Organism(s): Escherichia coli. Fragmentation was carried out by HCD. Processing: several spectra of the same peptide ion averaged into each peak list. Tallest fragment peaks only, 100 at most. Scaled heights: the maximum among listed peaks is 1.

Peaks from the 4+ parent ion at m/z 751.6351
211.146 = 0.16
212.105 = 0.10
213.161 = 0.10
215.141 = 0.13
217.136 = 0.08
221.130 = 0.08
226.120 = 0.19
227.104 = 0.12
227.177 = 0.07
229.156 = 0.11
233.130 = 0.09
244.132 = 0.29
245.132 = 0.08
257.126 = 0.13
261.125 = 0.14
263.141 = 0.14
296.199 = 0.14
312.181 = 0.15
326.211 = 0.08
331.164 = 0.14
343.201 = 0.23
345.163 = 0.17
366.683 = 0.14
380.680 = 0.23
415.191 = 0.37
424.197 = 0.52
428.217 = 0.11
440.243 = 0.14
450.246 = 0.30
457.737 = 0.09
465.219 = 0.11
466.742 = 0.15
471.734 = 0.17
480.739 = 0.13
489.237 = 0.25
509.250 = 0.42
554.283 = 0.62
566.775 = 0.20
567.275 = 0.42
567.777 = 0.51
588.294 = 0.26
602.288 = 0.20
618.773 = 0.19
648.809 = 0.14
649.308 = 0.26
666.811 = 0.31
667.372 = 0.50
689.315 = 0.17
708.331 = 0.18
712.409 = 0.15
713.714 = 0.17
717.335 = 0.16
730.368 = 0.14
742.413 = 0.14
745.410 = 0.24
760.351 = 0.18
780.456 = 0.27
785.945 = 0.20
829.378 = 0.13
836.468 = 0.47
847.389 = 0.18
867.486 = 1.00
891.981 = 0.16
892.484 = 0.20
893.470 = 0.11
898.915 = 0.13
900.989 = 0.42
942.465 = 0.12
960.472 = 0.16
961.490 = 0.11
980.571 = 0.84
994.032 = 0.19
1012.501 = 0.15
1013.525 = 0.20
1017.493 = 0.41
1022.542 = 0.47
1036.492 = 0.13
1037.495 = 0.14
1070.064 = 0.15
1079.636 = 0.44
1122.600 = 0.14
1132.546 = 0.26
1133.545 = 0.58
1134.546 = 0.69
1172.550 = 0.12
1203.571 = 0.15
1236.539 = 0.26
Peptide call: AGQAHSHASLGWETFTDKVISLINQHR, very high, 99%
Modified residues: none; Intensity explained: 60%; Backbone bonds with an ion: 20 of 26; From protein: Uracil-DNA glycosylase (ung, P12295); Residues: 130-156; Protein's organism: Escherichia coli; Residues the ladder does not order: A1-Q3, A4-H5, S6-H7, T16-D17, H26-R27
Fragment annotation: 213.161 = internal VI; 227.177 = internal LI; 244.132 = internal DK; 245.132 = internal DK iso1; 257.126 = b(3); 312.181 = y(2); 343.201 = internal DKV; 345.163 = b(7)(2+); 380.680 = b(8)(2+); 415.191 = b(9)-18(2+); 424.197 = b(9)(2+); 440.243 = y(3); 465.219 = b(5); 471.734 = b(10)-18(2+); 480.739 = b(10)(2+); 509.250 = b(11)(2+); 554.283 = y(4); 602.288 = b(12)(2+); 666.811 = b(13)(2+); 667.372 = y(5); 689.315 = b(7); 708.331 = b(14)-18(2+); 712.409 = y(12)(2+); 717.335 = b(14)(2+); 760.351 = b(8); 780.456 = y(6); 785.945 = y(13)(2+); 829.378 = b(9)-18; 836.468 = y(14)(2+); 847.389 = b(9); 867.486 = y(7); 891.981 = y(15)-18(2+); 892.484 = y(15)-17(2+); 898.915 = b(17)(2+); 900.989 = y(15)(2+); 942.465 = b(10)-18; 960.472 = b(10); 961.490 = b(10) iso1; 980.571 = y(8); 994.032 = y(16)(2+); 1012.501 = b(19)(2+); 1017.493 = b(11); 1022.542 = y(17)(2+); 1079.636 = y(9); 1122.600 = y(19)(2+); 1203.571 = b(12)